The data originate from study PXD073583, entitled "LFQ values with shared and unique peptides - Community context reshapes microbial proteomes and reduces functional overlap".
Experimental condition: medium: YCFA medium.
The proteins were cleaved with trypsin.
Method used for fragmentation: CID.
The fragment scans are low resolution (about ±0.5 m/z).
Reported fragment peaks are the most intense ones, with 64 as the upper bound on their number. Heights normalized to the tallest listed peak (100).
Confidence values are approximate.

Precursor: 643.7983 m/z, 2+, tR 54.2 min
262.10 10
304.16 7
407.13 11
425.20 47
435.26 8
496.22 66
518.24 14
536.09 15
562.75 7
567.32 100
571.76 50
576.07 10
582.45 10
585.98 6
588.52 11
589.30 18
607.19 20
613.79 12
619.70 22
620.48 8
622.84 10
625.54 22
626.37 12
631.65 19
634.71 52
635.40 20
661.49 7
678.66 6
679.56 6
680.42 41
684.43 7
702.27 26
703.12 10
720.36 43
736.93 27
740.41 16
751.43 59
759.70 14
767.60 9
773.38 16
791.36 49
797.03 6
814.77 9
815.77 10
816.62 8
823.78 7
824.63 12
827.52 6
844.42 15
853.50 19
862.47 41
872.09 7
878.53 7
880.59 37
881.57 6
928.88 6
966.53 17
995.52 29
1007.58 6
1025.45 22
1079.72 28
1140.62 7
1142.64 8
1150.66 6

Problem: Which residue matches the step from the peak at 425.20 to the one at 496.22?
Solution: gap=71.02; residue=alanine (A); residue mass=71.04

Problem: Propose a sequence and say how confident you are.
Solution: GSFDEAIAAYDK
Assignment confidence: near certain
Also possible: none found

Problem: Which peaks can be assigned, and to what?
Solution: 567.32: y5 | 496.22: y4 | 751.43: y7 | 634.71: precursor-H2O(2+) | 571.76: y10(2+) | 791.36: b8 | 425.20: y3 | 720.36: b7 | 680.42: y6 | 862.47: b9 | 880.59: y8 | 995.52: y9 | 702.27: b7-H2O | 1025.45: b10 | 607.19: b6 | 589.30: b6-H2O | 773.38: b8-H2O | 844.42: b9-H2O | 536.09: b5 | 518.24: b5-H2O | 407.13: b4 | 262.10: y2 | 703.12: b7-H2O 13C | 1142.64: y10 | 1140.62: b11 | 562.75: y10-H2O(2+) | 1007.58: b10-H2O | 881.57: y8 13C